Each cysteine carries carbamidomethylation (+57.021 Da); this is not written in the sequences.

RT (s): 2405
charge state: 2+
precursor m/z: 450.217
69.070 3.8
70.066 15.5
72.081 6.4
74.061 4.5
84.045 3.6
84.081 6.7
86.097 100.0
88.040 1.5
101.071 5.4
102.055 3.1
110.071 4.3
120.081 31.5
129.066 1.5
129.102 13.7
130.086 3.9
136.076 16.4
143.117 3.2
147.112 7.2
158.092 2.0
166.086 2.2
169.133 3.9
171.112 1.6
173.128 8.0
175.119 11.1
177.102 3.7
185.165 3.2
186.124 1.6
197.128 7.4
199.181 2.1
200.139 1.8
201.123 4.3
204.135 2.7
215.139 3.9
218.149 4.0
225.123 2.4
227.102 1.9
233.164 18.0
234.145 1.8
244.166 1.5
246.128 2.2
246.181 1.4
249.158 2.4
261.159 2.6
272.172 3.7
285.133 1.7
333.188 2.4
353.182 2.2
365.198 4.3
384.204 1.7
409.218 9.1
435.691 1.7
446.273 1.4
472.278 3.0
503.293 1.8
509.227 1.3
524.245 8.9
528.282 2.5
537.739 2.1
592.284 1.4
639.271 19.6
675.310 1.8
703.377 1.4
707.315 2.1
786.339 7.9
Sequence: IFDDAYR
Probability correct: 99%
Runners-up: none
Chemical formula: C41H58N10O13 | Bond coverage: 5 of 6 | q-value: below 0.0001 | Residues the ladder does not order: A5-Y6
Assignments:
m/z 175.12: y_1
m/z 409.22: y_3
m/z 524.25: y_4
m/z 639.27: y_5
m/z 786.34: y_6
m/z 261.16: b_2
m/z 158.09: y_1-NH3
m/z 233.16: a_2
m/z 86.10: Imm-L/I
m/z 88.04: Imm-D
m/z 120.08: Imm-F
m/z 136.08: Imm-Y

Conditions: Biological source: Nasonia vitripennis. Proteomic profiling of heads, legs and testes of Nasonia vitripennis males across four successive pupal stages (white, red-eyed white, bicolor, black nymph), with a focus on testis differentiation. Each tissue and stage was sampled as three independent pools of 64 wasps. Proteins were subjected to digestion with trypsin. The mass spectrometer was Q Exactive HF.